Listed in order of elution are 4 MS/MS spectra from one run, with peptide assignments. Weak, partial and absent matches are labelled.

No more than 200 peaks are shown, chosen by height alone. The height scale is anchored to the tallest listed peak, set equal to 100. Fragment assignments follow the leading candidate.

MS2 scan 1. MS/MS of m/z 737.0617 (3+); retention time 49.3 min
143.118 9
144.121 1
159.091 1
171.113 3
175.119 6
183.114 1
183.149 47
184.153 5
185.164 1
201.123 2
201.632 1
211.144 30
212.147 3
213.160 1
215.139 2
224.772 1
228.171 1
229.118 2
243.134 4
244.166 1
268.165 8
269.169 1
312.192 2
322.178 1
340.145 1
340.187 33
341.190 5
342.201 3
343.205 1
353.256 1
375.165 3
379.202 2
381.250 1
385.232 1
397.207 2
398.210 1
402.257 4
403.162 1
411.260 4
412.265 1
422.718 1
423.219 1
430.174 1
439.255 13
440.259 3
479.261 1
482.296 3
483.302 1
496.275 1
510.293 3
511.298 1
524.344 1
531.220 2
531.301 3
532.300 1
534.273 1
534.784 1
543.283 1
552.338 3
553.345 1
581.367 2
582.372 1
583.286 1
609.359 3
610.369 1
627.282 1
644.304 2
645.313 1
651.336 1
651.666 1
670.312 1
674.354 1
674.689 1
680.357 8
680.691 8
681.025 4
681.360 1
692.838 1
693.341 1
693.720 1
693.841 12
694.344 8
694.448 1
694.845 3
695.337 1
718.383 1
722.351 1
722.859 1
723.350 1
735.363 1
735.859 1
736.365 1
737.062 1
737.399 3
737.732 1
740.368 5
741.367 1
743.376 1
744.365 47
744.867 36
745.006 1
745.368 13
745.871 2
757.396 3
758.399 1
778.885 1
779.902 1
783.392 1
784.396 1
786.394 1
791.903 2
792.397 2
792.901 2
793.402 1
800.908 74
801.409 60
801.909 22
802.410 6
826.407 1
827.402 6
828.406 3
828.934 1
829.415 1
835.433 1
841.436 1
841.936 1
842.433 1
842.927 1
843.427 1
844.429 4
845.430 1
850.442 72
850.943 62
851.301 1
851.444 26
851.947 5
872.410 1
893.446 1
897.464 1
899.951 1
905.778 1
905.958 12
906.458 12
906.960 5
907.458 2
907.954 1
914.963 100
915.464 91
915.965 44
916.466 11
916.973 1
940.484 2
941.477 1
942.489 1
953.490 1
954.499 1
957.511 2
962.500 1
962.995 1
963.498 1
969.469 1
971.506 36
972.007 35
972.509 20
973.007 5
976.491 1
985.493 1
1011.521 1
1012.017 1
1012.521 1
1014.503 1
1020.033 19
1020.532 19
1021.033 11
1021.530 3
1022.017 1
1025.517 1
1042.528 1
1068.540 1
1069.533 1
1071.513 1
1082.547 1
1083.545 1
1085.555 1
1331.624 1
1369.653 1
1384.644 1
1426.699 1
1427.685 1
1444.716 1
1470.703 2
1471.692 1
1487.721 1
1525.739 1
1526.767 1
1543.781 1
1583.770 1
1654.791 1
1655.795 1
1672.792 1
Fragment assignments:
- y1 +R, 175.119
- y3 +AR, 402.257
- y3²⁺, 201.632
- y4 +E, 531.301
- y6 +PE, 757.396
- y6²⁺, 379.202
- y7 +S, 844.429
- y7²⁺, 422.718
- y8 +I, 957.511
- y8²⁺, 479.261
- y9²⁺ +Q, 543.283
- y12²⁺ +N[-17.0265]GF, 693.841
- y13 +T, 1487.721
- y13²⁺, 744.365
- y14²⁺ +I, 800.908
- y15²⁺ +V, 850.442
- y16²⁺ +E, 914.963
- y17²⁺ +L, 971.506
- y18²⁺ +P, 1020.033
- y18³⁺, 680.357
- b2 +GL, 171.113
- b3 +P, 268.165
- b4 +L, 381.250
- b5 +E, 510.293
- b6 +V, 609.359
- y3-NH3, 385.232
- y6-NH3, 740.368
- y7-NH3, 827.402
- y8-NH3, 940.484
- y9-NH3, 1068.540
- y12-NH3, 1369.653
- y13-NH3, 1470.703
- y13-H2O²⁺, 735.363
- y14-NH3, 1583.770
- y14-H2O²⁺, 791.903
- y14-NH3²⁺, 792.397
- y15-H2O²⁺, 841.436
- y15-NH3²⁺, 841.936
- y16-H2O²⁺, 905.958
- y17-H2O²⁺, 962.500
- y18-NH3²⁺, 1011.521
- a2, 143.118
- a4, 353.256
- a5, 482.296
- a6, 581.367
- parent³⁺, 737.062
- int. IS-H2O, 183.114
- int. LP-CO, 183.149
- int. VI-CO, 185.164
- int. IS, 201.123
- int. LP, 211.144
- int. VI, 213.160
- int. IT, 215.139
- int. EV, 229.118
- int. LE, 243.134
- int. PLE-H2O, 322.178
- int. PLE, 340.187
- int. LEV, 342.201
- int. TN[-17.0265]GF, 403.162
- int. N[-17.0265]GFQ, 430.174
- int. PLEV, 439.255
- int. PLEVI, 552.338
- int. PEEAR, 583.286
- a2 isotope, 144.121
- int. LP-CO isotope, 184.153
- int. LP isotope, 212.147
- b3 isotope, 269.169
- int. PLE isotope, 341.190
- int. LEV isotope, 343.205
- y7²⁺ isotope, 423.219
- int. PLEV isotope, 440.259
- a5 isotope, 483.302
- b5 isotope, 511.298
- y4 isotope, 532.300
- int. PLEVI isotope, 553.345
- a6 isotope, 582.372
- y18³⁺ isotope, 680.691
- y18³⁺ 2nd isotope, 681.025
- y18³⁺ 3rd isotope, 681.360
- y12²⁺ isotope, 694.344
- y12²⁺ 2nd isotope, 694.845
- y13-H2O²⁺ isotope, 735.859
- y13-H2O²⁺ 2nd isotope, 736.365
- y6-NH3 isotope, 741.367
- y13²⁺ isotope, 744.867
- y13²⁺ 2nd isotope, 745.368
- y13²⁺ 3rd isotope, 745.871
- y6 isotope, 758.399
- y14-NH3²⁺ isotope, 792.901
- y14-NH3²⁺ 2nd isotope, 793.402
- y14²⁺ isotope, 801.409
- y14²⁺ 2nd isotope, 801.909
- y14²⁺ 3rd isotope, 802.410
- y7-NH3 isotope, 828.406
- y7-NH3 2nd isotope, 829.415
- y15-NH3²⁺ isotope, 842.433
- y7 isotope, 845.430
- y15²⁺ isotope, 850.943
- y15²⁺ 2nd isotope, 851.444
- y15²⁺ 3rd isotope, 851.947
- y16-H2O²⁺ isotope, 906.458
- y16-H2O²⁺ 2nd isotope, 906.960
- y16-H2O²⁺ 3rd isotope, 907.458
- y16²⁺ isotope, 915.464
- y16²⁺ 2nd isotope, 915.965
- y16²⁺ 3rd isotope, 916.466
- y17-H2O²⁺ isotope, 962.995
- y17-H2O²⁺ 2nd isotope, 963.498
- y17²⁺ isotope, 972.007
- y17²⁺ 2nd isotope, 972.509
- y17²⁺ 3rd isotope, 973.007
- y18-NH3²⁺ isotope, 1012.017
- y18-NH3²⁺ 2nd isotope, 1012.521
- y18²⁺ isotope, 1020.532
- y18²⁺ 2nd isotope, 1021.033
- y18²⁺ 3rd isotope, 1021.530
Call: GLPLEVITN[-17.0265]GFQISPEEARR [0.55] or GLPLEVITNGFQ[-17.0265]ISPEEARR [0.15] or something else [0.30]
Observed mass: 2208.163 Da

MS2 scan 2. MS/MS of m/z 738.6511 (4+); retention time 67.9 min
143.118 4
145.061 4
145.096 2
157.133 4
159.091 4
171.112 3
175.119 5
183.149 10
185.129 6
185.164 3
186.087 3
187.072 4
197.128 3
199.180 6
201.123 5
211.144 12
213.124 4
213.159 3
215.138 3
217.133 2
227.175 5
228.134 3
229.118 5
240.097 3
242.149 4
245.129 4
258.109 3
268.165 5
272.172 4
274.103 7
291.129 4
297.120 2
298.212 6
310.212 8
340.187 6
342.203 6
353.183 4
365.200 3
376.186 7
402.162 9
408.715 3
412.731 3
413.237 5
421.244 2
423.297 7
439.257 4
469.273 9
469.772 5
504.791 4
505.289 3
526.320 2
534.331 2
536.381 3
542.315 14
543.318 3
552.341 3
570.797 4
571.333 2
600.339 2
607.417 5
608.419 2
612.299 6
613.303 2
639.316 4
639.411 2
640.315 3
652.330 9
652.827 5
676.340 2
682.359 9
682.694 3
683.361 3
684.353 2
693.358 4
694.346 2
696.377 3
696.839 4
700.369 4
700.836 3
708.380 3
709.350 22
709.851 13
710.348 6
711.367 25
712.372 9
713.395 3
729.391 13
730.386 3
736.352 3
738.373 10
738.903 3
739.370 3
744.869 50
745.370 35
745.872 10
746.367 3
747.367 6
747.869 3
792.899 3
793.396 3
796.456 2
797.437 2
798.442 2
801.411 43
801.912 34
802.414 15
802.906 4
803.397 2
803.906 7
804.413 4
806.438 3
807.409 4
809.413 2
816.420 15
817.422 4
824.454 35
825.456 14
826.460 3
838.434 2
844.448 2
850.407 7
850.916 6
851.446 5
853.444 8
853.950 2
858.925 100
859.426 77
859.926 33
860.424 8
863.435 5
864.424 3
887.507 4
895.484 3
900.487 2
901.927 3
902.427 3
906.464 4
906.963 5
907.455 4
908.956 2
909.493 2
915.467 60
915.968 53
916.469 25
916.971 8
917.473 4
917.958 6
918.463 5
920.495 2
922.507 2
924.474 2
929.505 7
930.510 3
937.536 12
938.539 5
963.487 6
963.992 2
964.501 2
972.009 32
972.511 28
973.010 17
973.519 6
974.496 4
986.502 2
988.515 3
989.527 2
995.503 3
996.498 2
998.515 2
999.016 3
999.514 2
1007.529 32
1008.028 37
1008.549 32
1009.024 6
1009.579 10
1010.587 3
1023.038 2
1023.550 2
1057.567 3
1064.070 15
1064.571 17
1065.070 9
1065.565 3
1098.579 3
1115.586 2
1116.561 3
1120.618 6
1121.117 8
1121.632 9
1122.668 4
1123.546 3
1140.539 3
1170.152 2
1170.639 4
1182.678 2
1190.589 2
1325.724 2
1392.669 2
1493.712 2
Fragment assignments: no ion series assigned
Call: unidentified
Observed mass: 2950.575 Da

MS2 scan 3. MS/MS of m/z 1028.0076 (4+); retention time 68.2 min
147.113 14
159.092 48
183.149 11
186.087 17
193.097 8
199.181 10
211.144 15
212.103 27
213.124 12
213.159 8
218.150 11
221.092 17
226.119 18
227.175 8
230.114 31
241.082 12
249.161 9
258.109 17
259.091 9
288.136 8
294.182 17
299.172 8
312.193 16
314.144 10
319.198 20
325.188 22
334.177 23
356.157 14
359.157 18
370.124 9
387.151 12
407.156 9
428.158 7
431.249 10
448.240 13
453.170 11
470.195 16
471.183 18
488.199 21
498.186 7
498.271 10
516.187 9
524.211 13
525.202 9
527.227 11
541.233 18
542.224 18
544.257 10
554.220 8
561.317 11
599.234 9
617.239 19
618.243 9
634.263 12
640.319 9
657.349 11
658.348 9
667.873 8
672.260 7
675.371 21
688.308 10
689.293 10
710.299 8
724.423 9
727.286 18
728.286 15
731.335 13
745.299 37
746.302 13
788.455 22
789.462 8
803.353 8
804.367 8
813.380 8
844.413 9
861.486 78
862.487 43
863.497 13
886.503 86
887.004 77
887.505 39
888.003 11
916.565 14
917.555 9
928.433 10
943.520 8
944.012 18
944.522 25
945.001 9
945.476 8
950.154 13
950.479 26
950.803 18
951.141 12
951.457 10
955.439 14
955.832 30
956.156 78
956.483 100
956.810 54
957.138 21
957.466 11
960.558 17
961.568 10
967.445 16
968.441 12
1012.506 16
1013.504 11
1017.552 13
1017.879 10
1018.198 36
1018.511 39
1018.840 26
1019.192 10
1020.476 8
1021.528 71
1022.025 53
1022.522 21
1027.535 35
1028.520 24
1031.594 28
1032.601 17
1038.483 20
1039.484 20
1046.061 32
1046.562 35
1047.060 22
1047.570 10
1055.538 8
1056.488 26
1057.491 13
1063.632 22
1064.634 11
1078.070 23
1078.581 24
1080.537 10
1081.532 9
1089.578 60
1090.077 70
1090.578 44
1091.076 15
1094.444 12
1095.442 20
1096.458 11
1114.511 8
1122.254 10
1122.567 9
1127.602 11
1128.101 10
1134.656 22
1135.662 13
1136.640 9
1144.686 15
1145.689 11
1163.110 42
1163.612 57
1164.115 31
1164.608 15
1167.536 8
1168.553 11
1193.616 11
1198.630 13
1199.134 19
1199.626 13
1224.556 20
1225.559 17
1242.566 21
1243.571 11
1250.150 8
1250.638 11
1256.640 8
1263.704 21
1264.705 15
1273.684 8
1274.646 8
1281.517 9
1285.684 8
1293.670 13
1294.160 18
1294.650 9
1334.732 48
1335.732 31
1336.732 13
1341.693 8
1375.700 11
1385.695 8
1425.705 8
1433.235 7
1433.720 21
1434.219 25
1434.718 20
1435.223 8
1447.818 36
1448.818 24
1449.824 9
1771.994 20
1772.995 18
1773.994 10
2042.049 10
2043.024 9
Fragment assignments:
- y1 +K, 147.113
- y2 +A, 218.150
- y3 +T, 319.198
- y4 +E, 448.240
- y6 +NI, 675.371
- y7 +I, 788.455
- y10 +AFK, 1134.656
- y11 +E, 1263.704
- y12 +A, 1334.732
- y12²⁺, 667.873
- y13 +I, 1447.818
- y16 +PNI, 1771.994
- y16²⁺, 886.503
- y17²⁺ +D, 944.012
- y18²⁺ +F, 1017.552
- y19²⁺ +G, 1046.061
- y20²⁺ +S, 1089.578
- y21²⁺ +F, 1163.110
- y22²⁺ +A, 1198.630
- y27²⁺, 1433.720
- y27³⁺, 956.156
- b2 +TQ, 230.114
- b3 +E, 359.157
- b4 +E, 488.199
- b5 +E, 617.239
- b6 +Q, 745.299
- b8 +PL, 955.439
- b9 +T, 1056.488
- b10 +W, 1242.566
- b2-H2O, 212.103
- b5-H2O, 599.234
- b6-H2O, 727.286
- b9-H2O, 1038.483
- b10-H2O, 1224.556
- int. PL-CO, 183.149
- int. NA, 186.087
- int. II-CO, 199.181
- int. PL, 211.144
- int. QP, 226.119
- int. II, 227.175
- int. EE-H2O, 241.082
- int. QE, 258.109
- int. EE, 259.091
- int. TW, 288.136
- int. PLT-H2O, 294.182
- int. PLT, 312.193
- int. PNI, 325.188
- int. QEE, 387.151
- int. SGFD, 407.156
- int. PSGN[+0.9840]N, 471.183
- int. PLTW, 498.271
- int. PSGN[+0.9840]NA, 542.224
- imm(W), 159.092
- b5 isotope, 618.243
- b6-H2O isotope, 728.286
- b6 isotope, 746.302
- y7 isotope, 789.462
- y16²⁺ isotope, 887.004
- y16²⁺ 2nd isotope, 887.505
- y16²⁺ 3rd isotope, 888.003
- y17²⁺ isotope, 944.522
- y27³⁺ isotope, 956.483
- y27³⁺ 2nd isotope, 956.810
- y27³⁺ 3rd isotope, 957.138
- b9-H2O isotope, 1039.484
- y19²⁺ isotope, 1046.562
- y19²⁺ 2nd isotope, 1047.060
- y19²⁺ 3rd isotope, 1047.570
- b9 isotope, 1057.491
- y20²⁺ isotope, 1090.077
- y20²⁺ 2nd isotope, 1090.578
- y20²⁺ 3rd isotope, 1091.076
- y10 isotope, 1135.662
- y21²⁺ isotope, 1163.612
- y21²⁺ 2nd isotope, 1164.115
- y21²⁺ 3rd isotope, 1164.608
- y22²⁺ isotope, 1199.134
- y22²⁺ 2nd isotope, 1199.626
- b10-H2O isotope, 1225.559
- b10 isotope, 1243.571
- y11 isotope, 1264.705
- y12 isotope, 1335.732
- y12 2nd isotope, 1336.732
- y27²⁺ isotope, 1434.219
- y27²⁺ 2nd isotope, 1434.718
- y27²⁺ 3rd isotope, 1435.223
- y13 isotope, 1448.818
- y13 2nd isotope, 1449.824
- y16 isotope, 1772.995
- y16 2nd isotope, 1773.994
Call: TQEEEQPLTWPSGN[+0.9840]NAFSGFDPNIIAEAFKINIETAK picked at isotope +1 [0.40] or TQEEEQPLTWPSGNN[+0.9840]AFSGFDPNIIAEAFKINIETAK picked at isotope +1 [0.30] or TQEEEQPLTWPSGNNAFSGFDPNIIAEAFKINIETAK picked at isotope +2 [0.15]
Observed mass: 4108.001 Da (M+1 peak)

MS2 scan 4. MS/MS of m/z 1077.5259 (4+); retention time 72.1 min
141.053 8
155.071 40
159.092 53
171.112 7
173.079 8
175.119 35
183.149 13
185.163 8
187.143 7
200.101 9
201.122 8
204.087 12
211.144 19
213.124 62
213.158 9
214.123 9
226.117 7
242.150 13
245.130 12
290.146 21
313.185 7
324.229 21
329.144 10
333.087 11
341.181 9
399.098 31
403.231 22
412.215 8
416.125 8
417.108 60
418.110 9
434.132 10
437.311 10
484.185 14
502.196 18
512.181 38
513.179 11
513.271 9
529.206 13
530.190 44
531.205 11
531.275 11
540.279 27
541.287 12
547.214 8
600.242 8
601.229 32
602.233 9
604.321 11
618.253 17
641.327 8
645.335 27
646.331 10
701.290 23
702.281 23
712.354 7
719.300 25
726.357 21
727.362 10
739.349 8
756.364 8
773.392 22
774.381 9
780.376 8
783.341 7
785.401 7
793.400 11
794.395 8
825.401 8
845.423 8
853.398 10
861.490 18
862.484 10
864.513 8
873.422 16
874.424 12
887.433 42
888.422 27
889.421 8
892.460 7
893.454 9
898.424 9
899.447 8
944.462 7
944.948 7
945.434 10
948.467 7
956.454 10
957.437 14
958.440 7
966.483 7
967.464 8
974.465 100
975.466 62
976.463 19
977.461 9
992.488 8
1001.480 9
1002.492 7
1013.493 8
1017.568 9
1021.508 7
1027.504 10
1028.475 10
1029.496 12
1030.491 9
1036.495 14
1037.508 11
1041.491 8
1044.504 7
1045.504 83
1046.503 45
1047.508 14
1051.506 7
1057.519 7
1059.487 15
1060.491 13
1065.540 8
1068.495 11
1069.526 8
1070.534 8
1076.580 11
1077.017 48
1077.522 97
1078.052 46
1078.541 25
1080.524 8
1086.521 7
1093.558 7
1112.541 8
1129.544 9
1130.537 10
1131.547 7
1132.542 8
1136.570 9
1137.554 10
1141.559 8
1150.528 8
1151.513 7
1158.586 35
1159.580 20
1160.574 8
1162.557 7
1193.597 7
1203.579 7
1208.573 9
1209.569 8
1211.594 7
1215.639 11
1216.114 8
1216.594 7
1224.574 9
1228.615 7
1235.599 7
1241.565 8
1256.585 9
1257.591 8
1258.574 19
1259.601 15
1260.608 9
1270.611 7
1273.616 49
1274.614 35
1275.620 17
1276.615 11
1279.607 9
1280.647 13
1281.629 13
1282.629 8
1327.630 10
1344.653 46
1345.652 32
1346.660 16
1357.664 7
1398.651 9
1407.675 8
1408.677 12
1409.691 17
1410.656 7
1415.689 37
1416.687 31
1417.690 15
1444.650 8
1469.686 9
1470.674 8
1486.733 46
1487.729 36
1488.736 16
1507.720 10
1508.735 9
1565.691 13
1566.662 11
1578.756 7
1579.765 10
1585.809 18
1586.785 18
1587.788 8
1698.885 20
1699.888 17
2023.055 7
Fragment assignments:
- y1 +R, 175.119
- y2 +D, 290.146
- y3 +L, 403.231
- y5 +NQ, 645.335
- y6 +Q, 773.392
- y7 +N, 887.433
- y8 +S, 974.465
- y9 +A, 1045.504
- y10 +L, 1158.586
- y11 +D, 1273.616
- y12 +A, 1344.653
- y13 +A, 1415.689
- y14 +A, 1486.733
- y15 +V, 1585.809
- y15²⁺, 793.400
- y16 +L, 1698.885
- y25²⁺, 1357.664
- b3 +C[+57.0215]GD, 333.087
- b4 +T, 434.132
- b5 +I, 547.214
- b6 +A, 618.253
- b7 +T, 719.300
- b11, 1059.487
- b13 +AQ, 1258.574
- b14 +W, 1444.650
- y6-NH3, 756.364
- y8-H2O, 956.454
- y8-NH3, 957.437
- y9-H2O, 1027.504
- y9-NH3, 1028.475
- y10-NH3, 1141.559
- y11-NH3, 1256.585
- y12-NH3, 1327.630
- y13-NH3, 1398.651
- y14-NH3, 1469.686
- y28-NH3²⁺, 1579.765
- b4-H2O, 416.125
- b5-H2O, 529.206
- b6-H2O, 600.242
- b7-H2O, 701.290
- parent⁴⁺, 1077.017
- int. VA, 171.112
- int. PL-CO, 183.149
- int. PL, 211.144
- int. QL, 242.150
- int. VAAA, 313.185
- int. PLI, 324.229
- int. AAAD, 329.144
- int. PSGV, 341.181
- int. PLIL, 437.311
- int. PSGVAQ, 540.279
- imm(W), 159.092
- y8-NH3 isotope, 958.440
- y8 isotope, 975.466
- y8 2nd isotope, 976.463
- y8 3rd isotope, 977.461
- y9 isotope, 1046.503
- y9 2nd isotope, 1047.508
- b11 isotope, 1060.491
- y10 isotope, 1159.580
- y10 2nd isotope, 1160.574
- y11-NH3 isotope, 1257.591
- y11 isotope, 1274.614
- y11 2nd isotope, 1275.620
- y11 3rd isotope, 1276.615
- y12 isotope, 1345.652
- y12 2nd isotope, 1346.660
- y13 isotope, 1416.687
- y13 2nd isotope, 1417.690
- y14 isotope, 1487.729
- y14 2nd isotope, 1488.736
- y16 isotope, 1699.888
Call: C[+57.0215]GDTIATPSGVAQWFYNN[+0.9840]GNEPLILVAAADLASNQNQLDR picked at isotope +2 [0.45] or C[+57.0215]GDTIATPSGVAQWFYNNGNEPLILVAAADLASNQNQLDR picked at isotope +3 [0.25] or C[+57.0215]GDTIATPSGVAQWFYNNGN[+0.9840]EPLILVAAADLASNQNQLDR picked at isotope +2 [0.10] or C[+57.0215]GDTIATPSGVAQWFYN[+0.9840]NGNEPLILVAAADLASNQNQLDR picked at isotope +2 [0.10]
Observed mass: 4306.074 Da (M+2 peak)

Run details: The specimen is from Arabidopsis thaliana. Sample details: strain: Columbia-0; material: germinating seeds; genotype: wild type; extract: total protein, chloroform/methanol precipitation, tryptic digest. Enzymatic digestion was performed using trypsin. Spectra were recorded on Q Exactive HF using HCD fragmentation.